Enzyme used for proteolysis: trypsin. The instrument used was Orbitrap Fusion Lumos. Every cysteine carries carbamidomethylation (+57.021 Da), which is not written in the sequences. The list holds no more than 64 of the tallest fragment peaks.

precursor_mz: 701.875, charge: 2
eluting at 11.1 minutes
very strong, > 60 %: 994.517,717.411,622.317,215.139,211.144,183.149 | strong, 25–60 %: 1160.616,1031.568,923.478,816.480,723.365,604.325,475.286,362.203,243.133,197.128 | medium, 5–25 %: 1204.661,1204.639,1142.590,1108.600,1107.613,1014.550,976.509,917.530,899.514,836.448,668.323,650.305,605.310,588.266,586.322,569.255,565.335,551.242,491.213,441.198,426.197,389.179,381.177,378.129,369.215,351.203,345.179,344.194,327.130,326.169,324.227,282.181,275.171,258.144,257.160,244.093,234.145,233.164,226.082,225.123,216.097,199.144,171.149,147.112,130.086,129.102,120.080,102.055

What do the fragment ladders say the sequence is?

The neutral mass is 1401.735 Da for the 2+ precursor at m/z 701.875.

y ladder (C-terminus first), start = water + proton (19.018):
y1 147.112: +128.094 = K
y2 275.171: +128.059 = Q
y3 362.203: +87.032 = S
y4 475.286: +113.083 = L/I
y5 604.325: +129.039 = E
y6 717.411: +113.086 = L/I
y7 816.480: +99.069 = V
y8 917.530: +101.050 = T
y9 1031.568: +114.038 = N
y10 1160.616: +129.048 = E
What is left from the last y ion to MH+: 242.13 = possibly E + L/I, or K + N (order not shown)

These singly charged ions give only part of the sequence: [242.13]ENTVLELSQK. Each L may be isoleucine.

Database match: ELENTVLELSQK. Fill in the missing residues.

242.13: EL, 242.127 by calculation
Total: 1401.735 Da calculated, 1401.735 Da from the precursor.

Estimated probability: 0.99
What each peak is: a1 102.055, y1-18 129.102, y1-17 130.086, y1 147.112, a2 215.139, int(NT) 216.097, b2-18 225.123, int(EN-18) 226.082, b2 243.133, int(EN) 244.093, y2-18 257.160, y2-17 258.144, y2 275.171, y3-18 344.194, y3-17 345.179, y3 362.203, y4 475.286, b5-18 569.255, y5-18 586.322, y5 604.325, b6-18 668.323, y6 717.411, y7 816.480, y8-18 899.514, y8 917.530, y9-17 1014.550, y9 1031.568, y10-18 1142.590, y10 1160.616